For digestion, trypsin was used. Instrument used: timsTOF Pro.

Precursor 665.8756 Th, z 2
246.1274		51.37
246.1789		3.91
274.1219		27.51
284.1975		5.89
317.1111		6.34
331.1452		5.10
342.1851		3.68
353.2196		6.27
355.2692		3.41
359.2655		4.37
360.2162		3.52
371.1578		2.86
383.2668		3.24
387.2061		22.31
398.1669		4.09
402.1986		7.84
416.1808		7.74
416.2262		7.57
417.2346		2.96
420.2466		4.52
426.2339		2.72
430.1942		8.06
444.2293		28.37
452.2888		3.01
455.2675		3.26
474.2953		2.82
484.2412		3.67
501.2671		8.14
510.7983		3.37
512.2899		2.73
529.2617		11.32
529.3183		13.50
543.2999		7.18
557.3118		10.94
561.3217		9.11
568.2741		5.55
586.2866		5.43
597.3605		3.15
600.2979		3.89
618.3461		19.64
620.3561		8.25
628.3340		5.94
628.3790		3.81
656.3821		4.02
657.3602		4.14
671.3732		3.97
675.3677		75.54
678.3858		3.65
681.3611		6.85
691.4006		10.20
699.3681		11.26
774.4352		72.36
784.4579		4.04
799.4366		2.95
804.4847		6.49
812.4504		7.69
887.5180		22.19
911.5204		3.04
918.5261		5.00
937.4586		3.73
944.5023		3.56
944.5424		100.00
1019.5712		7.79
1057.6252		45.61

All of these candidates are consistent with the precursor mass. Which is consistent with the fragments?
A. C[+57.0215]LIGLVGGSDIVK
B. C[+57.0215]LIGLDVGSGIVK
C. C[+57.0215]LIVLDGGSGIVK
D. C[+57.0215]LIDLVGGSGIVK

A = C[+57.0215]LIGLVGGSDIVK.

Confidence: secure, 99%
Assignments: 944.5424 is y10, 675.3677 is y7, 774.4352 is y8, 246.1274 is a2, 1057.6252 is y11, 444.2293 is b4, 274.1219 is b2, 387.2061 is b3, 887.5180 is y9, 618.3461 is y6, 529.3183 is y11^2+, 557.3118 is b5, 561.3217 is y5, 317.1111 is internal GGSD, 284.1975 is internal LIG, 359.2655 is y3, 657.3602 is p-17^2+, 656.3821 is b6, 246.1789 is y2, 383.2668 is internal IGLV, 474.2953 is y4